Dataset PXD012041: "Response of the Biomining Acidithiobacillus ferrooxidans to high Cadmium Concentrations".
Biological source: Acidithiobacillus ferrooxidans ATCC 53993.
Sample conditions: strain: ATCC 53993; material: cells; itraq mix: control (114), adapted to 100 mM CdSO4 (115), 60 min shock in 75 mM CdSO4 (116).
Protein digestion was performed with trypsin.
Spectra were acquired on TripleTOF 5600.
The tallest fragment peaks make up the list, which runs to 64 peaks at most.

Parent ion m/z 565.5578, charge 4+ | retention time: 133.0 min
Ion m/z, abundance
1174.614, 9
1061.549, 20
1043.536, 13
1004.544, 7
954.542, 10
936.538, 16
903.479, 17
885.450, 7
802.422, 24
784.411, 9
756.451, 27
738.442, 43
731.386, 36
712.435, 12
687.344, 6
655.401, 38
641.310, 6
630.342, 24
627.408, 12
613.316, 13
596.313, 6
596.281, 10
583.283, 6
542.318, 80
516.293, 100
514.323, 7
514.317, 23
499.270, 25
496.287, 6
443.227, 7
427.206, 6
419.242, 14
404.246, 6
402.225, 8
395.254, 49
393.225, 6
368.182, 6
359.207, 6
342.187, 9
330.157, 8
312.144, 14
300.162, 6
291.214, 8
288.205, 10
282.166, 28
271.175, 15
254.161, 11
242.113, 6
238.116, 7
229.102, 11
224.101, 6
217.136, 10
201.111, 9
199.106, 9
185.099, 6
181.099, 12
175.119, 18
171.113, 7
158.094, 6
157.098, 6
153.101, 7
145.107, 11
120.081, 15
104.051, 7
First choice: (itraq4)-HLFITPTMLGTTATNPMLR
Estimated probability: 99%
Not ruled out: nothing close
Formula: C98[13C]3H167N26[15N]O27S2
Calculated mass: 2258.2037 Da
Precursor mass error: -0.7 ppm
Explained intensity: 75%
Bond coverage: 16 of 18
Neutral mass: 2258.202 Da
Peak assignments:
175.119: y1
288.205: y2
419.242: y3
516.293: y4
630.342: y5
731.386: y6
802.422: y7
903.479: y8
1061.549: y10
1174.614: y11
282.166: b1
395.254: b2
542.318: b3
655.401: b4
756.451: b5
954.542: b7
158.094: y1-NH3
271.175: y2-NH3
499.270: y4-NH3
613.316: y5-NH3
784.411: y7-H2O
885.450: y8-H2O
443.227: y8-H2O++
1043.536: y10-H2O
738.442: b5-H2O
936.538: b7-H2O
514.323: a3
627.408: a4
171.113: internal LG
181.099: internal TP-H2O
199.106: internal TP
229.102: internal PM
104.051: imm(M)
120.081: imm(F)